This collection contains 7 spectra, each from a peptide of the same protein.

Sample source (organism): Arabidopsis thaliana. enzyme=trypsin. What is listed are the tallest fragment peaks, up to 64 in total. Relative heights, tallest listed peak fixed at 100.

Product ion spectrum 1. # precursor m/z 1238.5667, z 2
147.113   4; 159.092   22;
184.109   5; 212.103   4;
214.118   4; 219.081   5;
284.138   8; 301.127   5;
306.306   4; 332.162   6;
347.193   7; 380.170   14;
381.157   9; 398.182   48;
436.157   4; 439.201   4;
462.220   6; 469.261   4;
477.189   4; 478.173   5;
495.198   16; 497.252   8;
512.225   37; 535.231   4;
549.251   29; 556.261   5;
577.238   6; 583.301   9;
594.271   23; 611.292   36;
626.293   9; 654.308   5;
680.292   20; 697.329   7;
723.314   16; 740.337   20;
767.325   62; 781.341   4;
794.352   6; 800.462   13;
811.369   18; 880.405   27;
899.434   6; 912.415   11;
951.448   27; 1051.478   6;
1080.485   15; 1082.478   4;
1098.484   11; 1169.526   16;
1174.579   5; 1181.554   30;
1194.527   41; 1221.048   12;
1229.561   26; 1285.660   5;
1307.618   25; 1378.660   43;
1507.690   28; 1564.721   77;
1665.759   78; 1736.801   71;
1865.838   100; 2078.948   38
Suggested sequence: NPWNVEATGEALNEALSMSDAEK 99%
Fragment matches:
147.113 → y1
347.193 → y3
462.220 → y4
549.251 → y5
680.292 → y6
767.325 → y7
880.405 → y8
951.448 → y9
1080.485 → y10
1194.527 → y11
1307.618 → y12
654.308 → y12++
1378.660 → y13
1507.690 → y14
1564.721 → y15
1665.759 → y16
1736.801 → y17
1865.838 → y18
2078.948 → y20
1181.554 → y22++
212.103 → b2
398.182 → b3
512.225 → b4
611.292 → b5
740.337 → b6
811.369 → b7
912.415 → b8
1098.484 → b10
1169.526 → b11
380.170 → b3-H2O
381.157 → b3-NH3
495.198 → b4-NH3
594.271 → b5-NH3
723.314 → b6-NH3
794.352 → b7-NH3
184.109 → a2
583.301 → a5
1229.561 → p-H2O++
214.118 → int(NV)
219.081 → int(SM)
284.138 → int(PW)
301.127 → int(WN)
332.162 → int(LSM)
497.252 → int(PWNV)
626.293 → int(PWNVE)
697.329 → int(PWNVEA)
159.092 → imm W

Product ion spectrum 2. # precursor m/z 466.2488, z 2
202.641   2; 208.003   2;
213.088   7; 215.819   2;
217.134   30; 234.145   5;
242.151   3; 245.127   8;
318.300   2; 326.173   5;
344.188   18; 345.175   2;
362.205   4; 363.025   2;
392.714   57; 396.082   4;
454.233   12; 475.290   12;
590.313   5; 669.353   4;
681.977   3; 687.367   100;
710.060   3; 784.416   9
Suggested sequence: FPPDLQSK 99%
Fragment matches:
234.145 → y2
362.205 → y3
475.290 → y4
590.313 → y5
687.367 → y6
344.188 → y6++
784.416 → y7
392.714 → y7++
245.127 → b2
345.175 → y3-NH3
669.353 → y6-H2O
217.134 → a2
213.088 → int(PD)
242.151 → int(LQ)
326.173 → int(PDL)
454.233 → int(PDLQ)

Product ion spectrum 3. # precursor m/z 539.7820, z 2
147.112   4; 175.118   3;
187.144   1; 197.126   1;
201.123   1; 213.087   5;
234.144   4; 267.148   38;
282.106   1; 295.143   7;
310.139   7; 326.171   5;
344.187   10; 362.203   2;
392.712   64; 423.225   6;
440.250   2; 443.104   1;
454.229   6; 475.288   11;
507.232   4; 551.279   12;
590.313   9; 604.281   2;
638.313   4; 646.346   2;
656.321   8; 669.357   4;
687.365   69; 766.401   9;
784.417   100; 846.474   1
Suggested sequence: FFPPDLQSK 99%
Fragment matches:
147.112 → y1
234.144 → y2
362.203 → y3
475.288 → y4
590.313 → y5
687.365 → y6
344.187 → y6++
784.417 → y7
392.712 → y7++
295.143 → b2
604.281 → b5
669.357 → y6-H2O
766.401 → y7-H2O
267.148 → a2
213.087 → int(PD)
310.139 → int(PPD)
326.171 → int(PDL)
423.225 → int(PPDL)
454.229 → int(PDLQ)
551.279 → int(PPDLQ)
638.313 → int(PPDLQS)

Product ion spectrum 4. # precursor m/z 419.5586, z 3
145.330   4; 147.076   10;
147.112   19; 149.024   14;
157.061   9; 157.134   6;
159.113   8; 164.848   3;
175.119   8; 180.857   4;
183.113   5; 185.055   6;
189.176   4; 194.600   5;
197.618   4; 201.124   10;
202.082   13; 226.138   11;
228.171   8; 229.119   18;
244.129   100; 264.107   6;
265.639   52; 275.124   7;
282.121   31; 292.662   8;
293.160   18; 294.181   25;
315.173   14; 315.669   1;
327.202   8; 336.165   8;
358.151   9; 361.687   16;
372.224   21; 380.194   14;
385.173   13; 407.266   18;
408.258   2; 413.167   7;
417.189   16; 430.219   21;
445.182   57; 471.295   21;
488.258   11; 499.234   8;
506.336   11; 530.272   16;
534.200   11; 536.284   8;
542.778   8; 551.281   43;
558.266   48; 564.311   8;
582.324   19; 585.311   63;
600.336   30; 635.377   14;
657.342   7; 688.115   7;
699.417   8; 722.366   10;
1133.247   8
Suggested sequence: SGHYIVEVKPQ 99%
Fragment matches:
147.076 → y1
244.129 → y2
372.224 → y3
471.295 → y4
600.336 → y5
585.311 → y10++
282.121 → b3
445.182 → b4
558.266 → b5
657.342 → b6
582.324 → y5-H2O
264.107 → b3-H2O
417.189 → a4
530.272 → a5
201.124 → int(VE-CO)
228.171 → int(VK)
229.119 → int(VE)
358.151 → int(GHY)

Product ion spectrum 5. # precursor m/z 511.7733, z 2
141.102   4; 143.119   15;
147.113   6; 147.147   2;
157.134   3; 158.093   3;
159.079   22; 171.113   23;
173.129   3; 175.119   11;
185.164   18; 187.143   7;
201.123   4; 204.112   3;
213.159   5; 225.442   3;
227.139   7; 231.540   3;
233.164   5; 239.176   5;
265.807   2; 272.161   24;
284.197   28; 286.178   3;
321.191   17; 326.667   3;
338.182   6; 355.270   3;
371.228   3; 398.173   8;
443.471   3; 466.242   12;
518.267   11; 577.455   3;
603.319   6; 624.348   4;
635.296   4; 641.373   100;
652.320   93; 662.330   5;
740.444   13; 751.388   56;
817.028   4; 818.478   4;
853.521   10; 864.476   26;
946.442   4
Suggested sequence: SALVWQYR 99%
Fragment matches:
175.119 → y1
338.182 → y2
466.242 → y3
652.320 → y4
326.667 → y4++
751.388 → y5
864.476 → y6
159.079 → b2
272.161 → b3
371.228 → b4
158.093 → y1-NH3
635.296 → y4-NH3
185.164 → int(LV-CO)
213.159 → int(LV)
284.197 → int(ALV)

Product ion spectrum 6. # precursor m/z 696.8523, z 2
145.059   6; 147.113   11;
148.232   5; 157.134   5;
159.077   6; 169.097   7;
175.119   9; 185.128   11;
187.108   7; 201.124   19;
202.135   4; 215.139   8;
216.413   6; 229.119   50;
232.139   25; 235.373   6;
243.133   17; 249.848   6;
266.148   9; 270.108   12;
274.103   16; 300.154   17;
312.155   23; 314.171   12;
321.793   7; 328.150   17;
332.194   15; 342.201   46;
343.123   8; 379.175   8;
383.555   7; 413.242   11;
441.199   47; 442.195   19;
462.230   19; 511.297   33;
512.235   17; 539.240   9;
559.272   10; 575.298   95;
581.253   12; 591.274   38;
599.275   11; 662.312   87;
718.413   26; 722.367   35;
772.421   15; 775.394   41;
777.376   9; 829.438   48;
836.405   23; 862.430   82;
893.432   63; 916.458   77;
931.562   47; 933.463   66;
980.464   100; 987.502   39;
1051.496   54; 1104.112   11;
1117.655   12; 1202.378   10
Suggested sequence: LDLASGNFPVM[+15.9949]GR 98%
Fragment matches:
175.119 → y1
232.139 → y2
379.175 → y3
575.298 → y5
722.367 → y6
836.405 → y7
893.432 → y8
980.464 → y9
1051.496 → y10
229.119 → b2
342.201 → b3
413.242 → b4
511.297 → y5-CH4SO
829.438 → y8-CH4SO
987.502 → y10-CH4SO
201.124 → a2
300.154 → int(DLA)

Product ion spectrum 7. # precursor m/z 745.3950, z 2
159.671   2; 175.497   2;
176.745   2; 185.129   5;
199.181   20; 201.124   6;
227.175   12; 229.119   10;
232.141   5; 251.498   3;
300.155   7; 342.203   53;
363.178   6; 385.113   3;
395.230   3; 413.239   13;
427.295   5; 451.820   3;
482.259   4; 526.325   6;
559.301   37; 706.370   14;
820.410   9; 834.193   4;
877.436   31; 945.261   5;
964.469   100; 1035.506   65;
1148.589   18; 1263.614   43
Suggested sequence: LLDLASGNFPVMGR 99%
Fragment matches:
232.141 → y2
363.178 → y3
559.301 → y5
706.370 → y6
820.410 → y7
877.436 → y8
964.469 → y9
1035.506 → y10
1148.589 → y11
1263.614 → y12
227.175 → b2
342.203 → b3
526.325 → b5
199.181 → a2
185.129 → int(LA)
201.124 → int(LD-CO)
229.119 → int(LD)
300.155 → int(DLA)
413.239 → int(LDLA)

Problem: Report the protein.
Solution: Probable alpha,alpha-trehalose-phosphate synthase [UDP-forming] 7 (TPS7, Q9LMI0).

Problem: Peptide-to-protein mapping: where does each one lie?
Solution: LLDLASGNFPVMGR (9-22), LDLASGNFPVMGR (10-22), FFPPDLQSK (134-142), FPPDLQSK (135-142), NPWNVEATGEALNEALSMSDAEK (489-511), SALVWQYR (700-707), SGHYIVEVKPQ (738-748).

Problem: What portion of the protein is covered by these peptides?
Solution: 65 out of 851 residues (8%).